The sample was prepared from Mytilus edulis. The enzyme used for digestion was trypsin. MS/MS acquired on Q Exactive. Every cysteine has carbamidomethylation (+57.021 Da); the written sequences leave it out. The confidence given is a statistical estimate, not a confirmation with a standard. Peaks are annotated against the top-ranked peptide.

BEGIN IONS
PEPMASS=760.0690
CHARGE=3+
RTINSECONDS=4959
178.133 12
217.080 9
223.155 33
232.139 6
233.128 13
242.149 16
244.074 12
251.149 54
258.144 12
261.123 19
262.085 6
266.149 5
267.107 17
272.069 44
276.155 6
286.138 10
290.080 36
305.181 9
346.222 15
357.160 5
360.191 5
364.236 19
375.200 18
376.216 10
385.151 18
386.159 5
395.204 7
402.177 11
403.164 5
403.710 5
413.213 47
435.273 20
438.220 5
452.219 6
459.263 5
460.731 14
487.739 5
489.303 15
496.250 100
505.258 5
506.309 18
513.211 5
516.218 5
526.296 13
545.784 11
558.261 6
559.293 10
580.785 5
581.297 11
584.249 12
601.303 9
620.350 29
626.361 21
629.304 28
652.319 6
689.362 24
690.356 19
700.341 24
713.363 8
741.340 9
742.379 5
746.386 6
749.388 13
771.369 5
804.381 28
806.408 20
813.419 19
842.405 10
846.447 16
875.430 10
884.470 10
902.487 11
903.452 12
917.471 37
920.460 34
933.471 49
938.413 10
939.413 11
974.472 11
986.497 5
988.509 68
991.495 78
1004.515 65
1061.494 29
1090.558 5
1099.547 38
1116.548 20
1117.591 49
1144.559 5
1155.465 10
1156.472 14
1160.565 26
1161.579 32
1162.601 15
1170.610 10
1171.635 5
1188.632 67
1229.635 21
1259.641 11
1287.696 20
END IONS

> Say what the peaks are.
ion	m/z
y3 +TGK	305.181
y4 +A	376.216
y5 +L	489.303
y6 +H	626.361
y8 +GY	846.447
y9 +S	933.471
y10 +A	1004.515
y11 +L	1117.591
y11^2	559.293
y12 +A	1188.632
y13 +V	1287.696
b2 +HL	251.149
b3 +I	364.236
b4 +A	435.273
b5 +A	506.309
b6 +N	620.350
b7 +E	749.388
b7^2	375.200
b8 +G	806.408
b8^2	403.710
b9 +N	920.460
b9^2	460.731
b10 +A	991.495
b10^2	496.250
b11 +V	1090.558
b11^2	545.784
b12 +A	1161.579
b12^2	581.297
y10-H2O	986.497
y12-H2O	1170.610
b3-H2O	346.222
b8-NH3^2	395.204
b9-NH3^2	452.219
b10-NH3	974.472
b10-NH3^2	487.739
b12-NH3	1144.559
a2	223.155
int AVA	242.149

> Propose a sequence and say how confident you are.
HLIAANEGNAVALASGYHLATGK
Reliability: 99%
Also possible: none close

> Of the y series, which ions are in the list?
y3, y4, y5, y6, y8, y9, y10, y11, y12 and y13.